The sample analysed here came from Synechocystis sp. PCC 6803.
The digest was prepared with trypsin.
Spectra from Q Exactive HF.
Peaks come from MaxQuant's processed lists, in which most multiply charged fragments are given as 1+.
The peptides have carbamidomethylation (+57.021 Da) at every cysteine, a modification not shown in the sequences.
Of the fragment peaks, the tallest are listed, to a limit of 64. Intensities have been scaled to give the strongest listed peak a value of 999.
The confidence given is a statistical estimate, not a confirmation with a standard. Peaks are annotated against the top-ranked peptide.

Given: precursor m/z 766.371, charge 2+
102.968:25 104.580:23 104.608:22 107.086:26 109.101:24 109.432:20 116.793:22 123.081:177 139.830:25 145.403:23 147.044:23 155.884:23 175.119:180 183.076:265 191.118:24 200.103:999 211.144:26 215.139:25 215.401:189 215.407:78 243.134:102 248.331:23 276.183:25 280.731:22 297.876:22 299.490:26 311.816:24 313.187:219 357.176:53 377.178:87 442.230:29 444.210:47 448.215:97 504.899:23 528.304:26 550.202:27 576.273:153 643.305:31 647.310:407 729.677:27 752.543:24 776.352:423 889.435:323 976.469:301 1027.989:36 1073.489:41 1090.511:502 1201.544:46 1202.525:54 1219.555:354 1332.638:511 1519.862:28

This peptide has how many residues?
14 residues long.

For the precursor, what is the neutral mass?
Neutral mass: 1530.727 Da; formula: (m/z − 1.00728) × 2.

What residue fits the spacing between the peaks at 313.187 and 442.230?
The match is glutamate (E): gap 129.043, residue mass 129.043.

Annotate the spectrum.
y1 +R = 175.119, y3 +SD = 377.178, y4 +A = 448.215, y5 +Q = 576.273, y6 +A = 647.310, y7 +E = 776.352, y8 +L = 889.435, y9 +S = 976.469, y10 +N = 1090.511, y11 +E = 1219.555, y12 +L = 1332.638, b2 +AQ = 200.103, b3 +L = 313.187, b4 +E = 442.230, b6 +NS = 643.305, y10-17 = 1073.489, y11-18 = 1201.544, y11-17 = 1202.525, b2-17 = 183.076, int LE-28 = 215.139, int LE = 243.134, int LEN = 357.176, int LENS = 444.210

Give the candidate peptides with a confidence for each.
AQLENSLEAQASDR
Confidence: near certain, 99%
Also possible: none